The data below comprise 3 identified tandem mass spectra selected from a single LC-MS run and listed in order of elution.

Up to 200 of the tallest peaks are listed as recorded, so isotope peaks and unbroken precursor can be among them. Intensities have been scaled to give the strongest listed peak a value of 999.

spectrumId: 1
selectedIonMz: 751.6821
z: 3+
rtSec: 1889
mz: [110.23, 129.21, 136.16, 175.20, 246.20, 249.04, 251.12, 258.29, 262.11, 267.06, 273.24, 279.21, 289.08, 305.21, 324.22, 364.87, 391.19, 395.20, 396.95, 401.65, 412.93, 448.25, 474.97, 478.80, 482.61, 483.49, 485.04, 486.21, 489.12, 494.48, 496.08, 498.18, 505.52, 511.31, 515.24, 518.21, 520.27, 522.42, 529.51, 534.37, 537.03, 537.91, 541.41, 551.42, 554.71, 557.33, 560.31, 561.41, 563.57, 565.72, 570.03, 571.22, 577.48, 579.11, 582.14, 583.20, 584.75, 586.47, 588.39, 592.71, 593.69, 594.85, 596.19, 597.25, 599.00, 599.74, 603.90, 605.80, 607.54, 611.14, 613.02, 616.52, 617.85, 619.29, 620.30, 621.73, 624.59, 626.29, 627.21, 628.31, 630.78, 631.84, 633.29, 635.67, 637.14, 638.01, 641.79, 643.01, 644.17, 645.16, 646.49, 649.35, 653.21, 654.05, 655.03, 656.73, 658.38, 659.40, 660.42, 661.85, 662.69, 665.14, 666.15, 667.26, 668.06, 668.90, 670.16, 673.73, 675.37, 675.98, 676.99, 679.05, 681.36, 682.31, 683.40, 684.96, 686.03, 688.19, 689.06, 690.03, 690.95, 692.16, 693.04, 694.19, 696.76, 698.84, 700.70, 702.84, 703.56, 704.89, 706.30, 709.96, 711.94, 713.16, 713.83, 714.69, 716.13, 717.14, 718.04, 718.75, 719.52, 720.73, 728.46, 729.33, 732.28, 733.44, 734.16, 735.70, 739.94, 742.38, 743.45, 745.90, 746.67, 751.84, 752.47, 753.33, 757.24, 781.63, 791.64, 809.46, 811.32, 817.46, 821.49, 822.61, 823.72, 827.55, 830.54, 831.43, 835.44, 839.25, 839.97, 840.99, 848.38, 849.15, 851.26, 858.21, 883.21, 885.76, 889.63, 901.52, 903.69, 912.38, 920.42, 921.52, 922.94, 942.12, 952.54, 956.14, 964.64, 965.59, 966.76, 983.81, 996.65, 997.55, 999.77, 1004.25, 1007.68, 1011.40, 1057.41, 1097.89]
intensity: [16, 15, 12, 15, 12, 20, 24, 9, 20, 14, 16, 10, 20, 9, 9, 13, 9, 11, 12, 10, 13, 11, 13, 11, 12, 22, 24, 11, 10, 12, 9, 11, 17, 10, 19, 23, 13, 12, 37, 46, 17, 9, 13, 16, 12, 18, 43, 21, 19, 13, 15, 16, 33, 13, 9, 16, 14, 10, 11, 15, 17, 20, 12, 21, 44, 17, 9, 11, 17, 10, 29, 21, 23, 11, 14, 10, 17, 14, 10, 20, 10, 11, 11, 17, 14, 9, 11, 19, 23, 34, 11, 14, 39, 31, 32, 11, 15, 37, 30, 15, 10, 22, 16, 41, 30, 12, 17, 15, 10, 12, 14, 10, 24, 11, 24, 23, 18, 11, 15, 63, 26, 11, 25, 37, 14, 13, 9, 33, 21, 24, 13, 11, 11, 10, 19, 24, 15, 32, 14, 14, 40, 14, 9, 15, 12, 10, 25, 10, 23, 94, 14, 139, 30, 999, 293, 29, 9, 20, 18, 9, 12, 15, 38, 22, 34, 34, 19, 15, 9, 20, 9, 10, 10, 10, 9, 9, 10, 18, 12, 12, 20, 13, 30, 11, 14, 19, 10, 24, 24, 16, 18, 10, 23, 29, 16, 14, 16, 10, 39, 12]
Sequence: RVSALNSVHCEHVEDEGESR (very likely)
Fragment assignments: 175.20 = y1; 262.11 = y2; 391.19 = y3; 448.25 = y4; 821.49 = y7; 1057.41 = y9; 713.83 = y12^2; 956.14 = y17^2; 999.77 = y18^2; 728.46 = b7; 827.55 = b8; 964.64 = b9; 534.37 = b10^2; 599.00 = b11^2; 717.14 = b13^2; 781.63 = b14^2; 839.25 = b15^2; 903.69 = b16^2; 996.65 = b18^2; 675.37 = y6-NH3; 745.90 = prec-H2O^3; 110.23 = H immonium; 822.61 = y7 isotope; 965.59 = b9 isotope

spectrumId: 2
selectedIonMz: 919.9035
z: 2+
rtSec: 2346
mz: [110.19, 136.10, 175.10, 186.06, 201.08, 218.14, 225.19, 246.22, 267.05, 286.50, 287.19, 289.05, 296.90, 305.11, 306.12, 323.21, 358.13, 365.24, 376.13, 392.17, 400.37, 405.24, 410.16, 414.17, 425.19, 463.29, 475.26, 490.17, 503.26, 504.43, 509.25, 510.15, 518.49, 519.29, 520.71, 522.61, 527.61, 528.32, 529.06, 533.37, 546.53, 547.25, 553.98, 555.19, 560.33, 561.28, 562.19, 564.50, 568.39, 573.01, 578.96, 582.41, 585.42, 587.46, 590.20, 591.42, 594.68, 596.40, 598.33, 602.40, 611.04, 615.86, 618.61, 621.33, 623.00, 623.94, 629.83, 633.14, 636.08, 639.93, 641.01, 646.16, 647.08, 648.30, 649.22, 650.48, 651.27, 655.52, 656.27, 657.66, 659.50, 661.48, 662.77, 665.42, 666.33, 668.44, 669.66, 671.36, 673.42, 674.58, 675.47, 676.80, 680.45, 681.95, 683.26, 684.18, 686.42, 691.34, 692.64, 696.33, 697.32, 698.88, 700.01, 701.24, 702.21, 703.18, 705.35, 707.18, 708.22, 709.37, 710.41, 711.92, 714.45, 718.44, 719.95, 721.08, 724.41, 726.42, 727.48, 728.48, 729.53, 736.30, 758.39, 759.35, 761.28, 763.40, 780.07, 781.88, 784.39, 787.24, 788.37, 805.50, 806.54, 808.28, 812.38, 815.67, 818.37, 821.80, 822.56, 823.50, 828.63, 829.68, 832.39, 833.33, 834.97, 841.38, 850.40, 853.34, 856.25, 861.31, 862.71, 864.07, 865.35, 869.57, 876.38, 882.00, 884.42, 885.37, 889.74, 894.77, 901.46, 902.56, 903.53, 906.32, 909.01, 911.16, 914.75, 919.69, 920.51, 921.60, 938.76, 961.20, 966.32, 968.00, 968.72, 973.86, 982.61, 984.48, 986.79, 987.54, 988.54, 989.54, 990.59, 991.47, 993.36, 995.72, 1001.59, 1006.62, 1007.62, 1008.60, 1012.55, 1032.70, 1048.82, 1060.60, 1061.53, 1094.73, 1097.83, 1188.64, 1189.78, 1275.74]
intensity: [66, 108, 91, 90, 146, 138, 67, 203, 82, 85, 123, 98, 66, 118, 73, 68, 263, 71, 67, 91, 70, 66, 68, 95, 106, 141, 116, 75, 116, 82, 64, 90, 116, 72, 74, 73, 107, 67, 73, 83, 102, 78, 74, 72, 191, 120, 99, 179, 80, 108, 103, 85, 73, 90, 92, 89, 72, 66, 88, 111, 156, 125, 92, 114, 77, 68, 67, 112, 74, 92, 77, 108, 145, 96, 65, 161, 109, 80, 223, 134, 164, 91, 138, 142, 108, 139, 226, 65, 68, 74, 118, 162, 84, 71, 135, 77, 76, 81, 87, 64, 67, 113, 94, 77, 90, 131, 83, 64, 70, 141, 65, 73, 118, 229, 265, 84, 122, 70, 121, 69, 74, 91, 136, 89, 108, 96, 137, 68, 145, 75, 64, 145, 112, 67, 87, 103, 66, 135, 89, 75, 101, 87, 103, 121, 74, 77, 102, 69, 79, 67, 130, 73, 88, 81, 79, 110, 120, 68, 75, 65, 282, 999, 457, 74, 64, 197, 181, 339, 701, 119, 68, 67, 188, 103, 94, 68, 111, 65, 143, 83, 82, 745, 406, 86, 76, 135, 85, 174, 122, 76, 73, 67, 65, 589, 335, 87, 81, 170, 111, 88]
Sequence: NCSASTSQASPSPCITER (very likely)
Fragment assignments: 175.10 = y1; 405.24 = y3; 518.49 = y4; 621.33 = y5; 718.44 = y6; 805.50 = y7; 902.56 = y8; 989.54 = y9; 1060.60 = y10; 1188.64 = y11; 1275.74 = y12; 218.14 = b2; 305.11 = b3; 376.13 = b4; 463.29 = b5; 651.27 = b7; 850.40 = b9; 201.08 = b2-NH3; 358.13 = b4-H2O; 547.25 = b6-NH3; 761.28 = b8-H2O; 832.39 = b9-H2O; 287.19 = b3-H2O or y2-NH3; 911.16 = prec-H2O^2; 903.53 = y8 isotope; 990.59 = y9 isotope; 1061.53 = y10 isotope; 1189.78 = y11 isotope

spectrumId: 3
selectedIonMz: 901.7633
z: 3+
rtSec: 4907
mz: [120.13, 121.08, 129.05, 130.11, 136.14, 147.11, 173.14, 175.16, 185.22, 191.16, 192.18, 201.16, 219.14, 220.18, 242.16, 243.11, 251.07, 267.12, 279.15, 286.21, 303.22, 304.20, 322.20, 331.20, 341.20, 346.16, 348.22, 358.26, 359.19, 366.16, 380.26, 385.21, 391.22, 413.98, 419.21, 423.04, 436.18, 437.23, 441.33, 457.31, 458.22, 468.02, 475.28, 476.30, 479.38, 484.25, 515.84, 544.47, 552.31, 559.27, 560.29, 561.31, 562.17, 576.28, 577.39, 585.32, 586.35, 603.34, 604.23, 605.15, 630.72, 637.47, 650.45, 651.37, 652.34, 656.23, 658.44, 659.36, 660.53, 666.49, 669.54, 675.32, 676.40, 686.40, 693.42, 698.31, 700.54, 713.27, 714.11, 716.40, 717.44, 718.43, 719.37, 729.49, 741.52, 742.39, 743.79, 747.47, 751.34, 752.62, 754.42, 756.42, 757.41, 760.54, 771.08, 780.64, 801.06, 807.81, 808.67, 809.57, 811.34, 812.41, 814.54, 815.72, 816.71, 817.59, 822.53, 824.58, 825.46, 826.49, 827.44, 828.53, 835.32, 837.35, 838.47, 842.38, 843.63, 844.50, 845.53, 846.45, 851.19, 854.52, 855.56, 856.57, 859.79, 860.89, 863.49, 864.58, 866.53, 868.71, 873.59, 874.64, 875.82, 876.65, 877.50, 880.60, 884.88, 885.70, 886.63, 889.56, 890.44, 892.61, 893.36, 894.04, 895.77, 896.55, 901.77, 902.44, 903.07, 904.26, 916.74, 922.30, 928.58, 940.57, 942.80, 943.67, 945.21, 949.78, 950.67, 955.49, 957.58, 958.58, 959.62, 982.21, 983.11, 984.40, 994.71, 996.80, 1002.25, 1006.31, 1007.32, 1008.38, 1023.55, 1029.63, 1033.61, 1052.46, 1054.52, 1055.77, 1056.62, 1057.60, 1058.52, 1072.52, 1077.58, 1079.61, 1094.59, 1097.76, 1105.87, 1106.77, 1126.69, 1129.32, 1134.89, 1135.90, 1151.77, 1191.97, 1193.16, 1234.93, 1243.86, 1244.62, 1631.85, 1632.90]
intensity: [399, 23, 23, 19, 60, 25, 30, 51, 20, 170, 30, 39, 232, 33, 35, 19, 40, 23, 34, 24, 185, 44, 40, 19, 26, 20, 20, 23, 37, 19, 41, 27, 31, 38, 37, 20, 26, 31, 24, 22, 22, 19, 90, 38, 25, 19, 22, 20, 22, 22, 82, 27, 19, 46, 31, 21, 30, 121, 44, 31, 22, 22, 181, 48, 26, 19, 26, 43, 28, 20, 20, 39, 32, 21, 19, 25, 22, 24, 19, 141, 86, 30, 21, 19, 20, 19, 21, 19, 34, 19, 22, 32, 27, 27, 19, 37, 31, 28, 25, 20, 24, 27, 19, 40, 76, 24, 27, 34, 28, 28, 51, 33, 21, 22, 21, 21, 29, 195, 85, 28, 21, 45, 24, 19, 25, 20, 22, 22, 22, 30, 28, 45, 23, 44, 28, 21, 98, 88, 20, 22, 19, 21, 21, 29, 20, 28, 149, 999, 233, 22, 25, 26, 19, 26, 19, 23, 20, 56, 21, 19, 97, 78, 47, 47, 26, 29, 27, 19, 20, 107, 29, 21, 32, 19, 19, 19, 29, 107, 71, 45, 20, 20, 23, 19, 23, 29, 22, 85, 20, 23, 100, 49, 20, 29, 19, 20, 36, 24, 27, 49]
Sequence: FACNGTVIEHPEYGEVIQLQGDQR (very likely)
Fragment assignments: 175.16 = y1; 303.22 = y2; 475.28 = y4; 603.34 = y5; 716.40 = y6; 844.50 = y7; 957.58 = y8; 1056.62 = y9; 1631.85 = y14; 816.71 = y14^2; 884.88 = y15^2; 949.78 = y16^2; 1006.31 = y17^2; 1055.77 = y18^2; 219.14 = b2; 322.20 = b3; 436.18 = b4; 693.42 = b7; 1072.52 = b10; 824.58 = b15^2; 457.31 = y4-H2O; 827.44 = y7-NH3; 201.16 = b2-H2O; 419.21 = b4-NH3; 576.28 = b6-H2O; 675.32 = b7-H2O; 1054.52 = b10-H2O; 191.16 = a2; 1134.89 = y20^2 or b21-H2O^2; 120.13 = F immonium; 136.14 = Y immonium; 604.23 = y5 isotope; 717.44 = y6 isotope; 828.53 = y7-NH3 isotope; 845.53 = y7 isotope; 1057.60 = y9 isotope

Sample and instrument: The sample under study is from Homo sapiens. Peptides were generated by digestion with trypsin. Mass spectrometer: Orbitrap Fusion. Fragmentation method: HCD. Expect fragment mass errors of up to 0.5 m/z.